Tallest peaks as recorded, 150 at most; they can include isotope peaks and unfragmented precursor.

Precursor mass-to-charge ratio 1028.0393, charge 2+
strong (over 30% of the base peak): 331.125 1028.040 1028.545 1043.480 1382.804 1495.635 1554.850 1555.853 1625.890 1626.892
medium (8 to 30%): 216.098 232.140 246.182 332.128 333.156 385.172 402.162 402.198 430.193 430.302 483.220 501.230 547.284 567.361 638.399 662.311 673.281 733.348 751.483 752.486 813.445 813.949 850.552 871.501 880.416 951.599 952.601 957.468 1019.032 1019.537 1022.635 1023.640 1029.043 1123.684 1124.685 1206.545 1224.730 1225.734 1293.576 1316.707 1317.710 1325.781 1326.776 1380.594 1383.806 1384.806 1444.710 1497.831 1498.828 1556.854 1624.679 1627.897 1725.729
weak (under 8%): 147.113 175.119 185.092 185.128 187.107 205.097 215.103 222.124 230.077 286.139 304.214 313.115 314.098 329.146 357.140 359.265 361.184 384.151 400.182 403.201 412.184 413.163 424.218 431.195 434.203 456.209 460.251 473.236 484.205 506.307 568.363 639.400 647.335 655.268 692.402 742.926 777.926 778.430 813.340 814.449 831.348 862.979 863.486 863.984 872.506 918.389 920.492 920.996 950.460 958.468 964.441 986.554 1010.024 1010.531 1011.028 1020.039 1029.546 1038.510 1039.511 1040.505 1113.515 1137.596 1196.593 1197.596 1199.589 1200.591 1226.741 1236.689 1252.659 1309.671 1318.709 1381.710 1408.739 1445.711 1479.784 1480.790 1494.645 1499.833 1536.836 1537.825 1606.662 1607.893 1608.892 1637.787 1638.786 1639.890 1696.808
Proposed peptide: TNDVAGDGTTTATVLAHAIVK 99%
Modifications: none | Theoretical neutral mass: 2054.0644 Da | Mass error: -0.2 ppm | Intensity explained: 66% | Bond coverage: 19 of 20 | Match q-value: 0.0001 | Protein: Chaperonin GroEL 1 (groEL1, Q05972)
Peak annotations:
147.113  y1+
246.182  y2+
359.265  y3+
430.302  y4+
567.361  y5+
638.399  y6+
751.483  y7+
850.552  y8+
951.599  y9+
1022.635  y10+
1123.684  y11+
1224.730  y12+
1325.781  y13+
1382.804  y14+
1497.831  y15+
1554.850  y16+
777.926  y16++
1625.890  y17+
813.445  y17++
862.979  y18++
920.492  y19++
216.098  b2+
331.125  b3+
430.193  b4+
501.230  b5+
673.281  b7+
831.348  b9+
1696.808  b18+
1536.836  y16-H2O+
313.115  b3-H2O+
314.098  b3-NH3+
412.184  b4-H2O+
413.163  b4-NH3+
483.220  b5-H2O+
484.205  b5-NH3+
655.268  b7-H2O+
813.340  b9-H2O+
402.198  a4+
473.236  a5+
1019.032  p-H2O++
1028.040  p++
185.128  internal LA
187.107  internal DV-CO
215.103  internal DV
230.077  internal ND
286.139  internal DVA
329.146  internal NDV
400.182  internal NDVA
332.128  b3+ M+1
403.201  a4+ M+1
431.195  b4+ M+1
568.363  y5+ M+1
639.400  y6+ M+1
752.486  y7+ M+1
778.430  y16++ M+1
813.949  y17++ M+1
814.449  y17++ M+2
863.486  y18++ M+1
863.984  y18++ M+2
920.996  y19++ M+1
952.601  y9+ M+1
1019.537  p-H2O++ M+1
1020.039  p-H2O++ M+2
1023.640  y10+ M+1
1028.545  p++ M+1
1029.043  p++ M+2
1029.546  p++ M+3
1124.685  y11+ M+1
1225.734  y12+ M+1
1226.741  y12+ M+2
1326.776  y13+ M+1
1383.806  y14+ M+1
1384.806  y14+ M+2
1498.828  y15+ M+1
1499.833  y15+ M+2
1555.853  y16+ M+1
1556.854  y16+ M+2
1626.892  y17+ M+1
1627.897  y17+ M+2

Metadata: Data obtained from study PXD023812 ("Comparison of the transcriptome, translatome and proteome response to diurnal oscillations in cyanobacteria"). The sample comes from Synechocystis sp. PCC 6803 substr. GT-I. Experimental condition: strain: PCC 6803 substrain GT-I; material: cells; medium: BG-11; setting: turbidostat photobioreactor, artificial day-night light regime, 7% CO2. Protein cleavage by trypsin. Recorded with HCD fragmentation (instrument: Q Exactive HF).